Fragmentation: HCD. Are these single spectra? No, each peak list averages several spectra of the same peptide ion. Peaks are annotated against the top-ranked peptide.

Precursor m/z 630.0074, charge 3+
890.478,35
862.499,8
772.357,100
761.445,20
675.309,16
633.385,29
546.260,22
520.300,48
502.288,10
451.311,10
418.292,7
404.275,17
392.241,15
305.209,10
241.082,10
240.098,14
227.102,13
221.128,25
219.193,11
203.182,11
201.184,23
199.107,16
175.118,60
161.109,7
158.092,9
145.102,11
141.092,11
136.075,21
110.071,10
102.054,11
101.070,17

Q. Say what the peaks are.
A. 175.118 [y1 +R]; 546.260 [y4 +QQD]; 675.309 [y5 +E]; 772.357 [y6 +P]; 392.241 [b1 +(+304.21)-S]; 520.300 [b2 +Q]; 633.385 [b3 +L]; 761.445 [b4 +Q]; 890.478 [b5 +E]; 158.092 [y1-17]; 502.288 [b2-18]; 862.499 [a5]; 199.107 [internal PE-28]; 227.102 [internal PE]; 101.070 [Imm-Q]; 102.054 [Imm-E]; 305.209 [intact tag]

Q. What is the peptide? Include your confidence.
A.
#1 (+304.21)-SQLQELIPEQQDR, probability 0.99